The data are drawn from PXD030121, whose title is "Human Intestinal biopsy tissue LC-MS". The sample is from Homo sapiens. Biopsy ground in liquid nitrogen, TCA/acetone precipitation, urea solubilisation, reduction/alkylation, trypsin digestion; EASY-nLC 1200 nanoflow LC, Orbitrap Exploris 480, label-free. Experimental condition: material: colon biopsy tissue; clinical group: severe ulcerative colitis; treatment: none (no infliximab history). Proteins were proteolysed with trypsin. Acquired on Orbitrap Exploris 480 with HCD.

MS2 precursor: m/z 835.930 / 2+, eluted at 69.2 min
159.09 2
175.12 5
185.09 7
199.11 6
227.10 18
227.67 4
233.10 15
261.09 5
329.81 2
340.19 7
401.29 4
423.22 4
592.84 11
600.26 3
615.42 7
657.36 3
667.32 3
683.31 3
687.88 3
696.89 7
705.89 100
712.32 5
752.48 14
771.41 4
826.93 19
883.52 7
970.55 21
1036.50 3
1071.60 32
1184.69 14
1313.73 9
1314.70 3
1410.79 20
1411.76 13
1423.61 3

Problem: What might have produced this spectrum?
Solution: EMPELTSMHTLLLR - very strong, 99%

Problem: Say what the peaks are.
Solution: 175.12: y1 | 401.29: y3 | 615.42: y5 | 752.48: y6 | 883.52: y7 | 970.55: y8 | 1071.60: y9 | 1184.69: y10 | 592.84: y10^2 | 1313.73: y11 | 657.36: y11^2 | 1410.79: y12 | 705.89: y12^2 | 771.41: y13^2 | 261.09: b2 | 600.26: b5 | 696.89: y12-H2O^2 | 683.31: b6-H2O | 233.10: a2 | 826.93: prec-H2O^2 | 199.11: int PE-CO | 227.10: int PE | 340.19: int PEL

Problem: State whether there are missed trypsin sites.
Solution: There are none.

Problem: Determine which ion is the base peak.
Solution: Peak m/z 705.89 -> y12^2: the last 12 residues (PELTSMHTLLLR), charge 2+.